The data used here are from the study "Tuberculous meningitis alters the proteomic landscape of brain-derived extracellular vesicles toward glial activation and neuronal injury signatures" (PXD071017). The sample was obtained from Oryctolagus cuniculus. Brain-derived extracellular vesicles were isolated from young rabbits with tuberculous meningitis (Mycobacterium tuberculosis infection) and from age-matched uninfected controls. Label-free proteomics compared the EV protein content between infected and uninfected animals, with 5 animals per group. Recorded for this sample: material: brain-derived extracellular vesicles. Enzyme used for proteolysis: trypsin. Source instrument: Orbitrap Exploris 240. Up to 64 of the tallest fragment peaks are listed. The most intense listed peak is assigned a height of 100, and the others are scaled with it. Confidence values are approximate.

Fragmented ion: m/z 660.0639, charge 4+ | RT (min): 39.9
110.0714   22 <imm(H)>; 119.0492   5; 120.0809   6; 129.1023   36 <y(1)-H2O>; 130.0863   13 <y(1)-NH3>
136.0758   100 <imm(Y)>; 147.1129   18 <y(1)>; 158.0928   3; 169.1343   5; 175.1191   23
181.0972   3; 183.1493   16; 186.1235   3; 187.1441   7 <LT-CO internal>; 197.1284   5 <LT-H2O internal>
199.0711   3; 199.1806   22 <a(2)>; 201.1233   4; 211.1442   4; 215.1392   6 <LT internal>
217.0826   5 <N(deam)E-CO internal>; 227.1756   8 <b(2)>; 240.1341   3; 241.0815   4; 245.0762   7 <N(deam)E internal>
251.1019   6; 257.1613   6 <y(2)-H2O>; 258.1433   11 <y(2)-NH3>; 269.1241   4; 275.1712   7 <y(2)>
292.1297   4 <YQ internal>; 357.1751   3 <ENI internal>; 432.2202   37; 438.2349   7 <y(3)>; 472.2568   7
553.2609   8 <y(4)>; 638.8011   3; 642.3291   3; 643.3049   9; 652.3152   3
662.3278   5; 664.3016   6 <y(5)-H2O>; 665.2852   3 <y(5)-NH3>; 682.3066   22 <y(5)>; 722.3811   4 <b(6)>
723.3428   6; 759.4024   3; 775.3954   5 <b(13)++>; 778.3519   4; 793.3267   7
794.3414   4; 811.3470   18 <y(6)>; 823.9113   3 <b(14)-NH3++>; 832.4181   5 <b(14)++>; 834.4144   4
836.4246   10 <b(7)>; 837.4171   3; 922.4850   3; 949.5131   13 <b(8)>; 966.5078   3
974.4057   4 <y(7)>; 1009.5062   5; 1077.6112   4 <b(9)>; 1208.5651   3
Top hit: LLTQHENIKN(deam)EIDNYEEDYQK (80%) or LLTQHENIKNEIDN(deam)YEEDYQK (10%)
Same sequence; the site is what is uncertain.
Source protein: Spectrin beta chain (SPTBN1, G1SN11)
Position in protein: 1100-1120